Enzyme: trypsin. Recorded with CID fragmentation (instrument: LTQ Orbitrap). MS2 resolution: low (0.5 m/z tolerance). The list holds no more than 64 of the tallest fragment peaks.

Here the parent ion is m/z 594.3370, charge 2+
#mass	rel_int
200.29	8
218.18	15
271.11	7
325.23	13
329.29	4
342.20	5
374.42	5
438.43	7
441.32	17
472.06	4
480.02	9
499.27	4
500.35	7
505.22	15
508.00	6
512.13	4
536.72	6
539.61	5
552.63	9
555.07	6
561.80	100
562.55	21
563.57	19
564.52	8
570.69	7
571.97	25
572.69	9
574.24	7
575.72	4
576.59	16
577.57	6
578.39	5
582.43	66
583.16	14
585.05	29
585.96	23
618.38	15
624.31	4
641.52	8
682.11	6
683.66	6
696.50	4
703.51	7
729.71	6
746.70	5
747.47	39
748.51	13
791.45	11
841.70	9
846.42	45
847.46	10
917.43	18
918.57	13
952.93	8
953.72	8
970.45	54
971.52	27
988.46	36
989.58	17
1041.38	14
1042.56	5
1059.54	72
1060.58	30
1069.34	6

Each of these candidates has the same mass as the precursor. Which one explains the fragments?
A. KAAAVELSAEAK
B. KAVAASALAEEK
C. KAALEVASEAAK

Answer: A, KAAAVELSAEAK.

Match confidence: 0.99
What each peak is: 1059.54 [y_11], 970.45 [b_10], 846.42 [y_8], 747.47 [y_7], 988.46 [y_10], 1060.58 [y_11 isotope], 917.43 [y_9], 441.32 [b_5], 989.58 [y_10 isotope], 218.18 [y_2], 618.38 [y_6], 505.22 [y_5], 918.57 [y_9 isotope], 748.51 [y_7 isotope], 325.23 [b_4-NH3], 847.46 [y_8 isotope], 271.11 [b_3], 342.20 [b_4]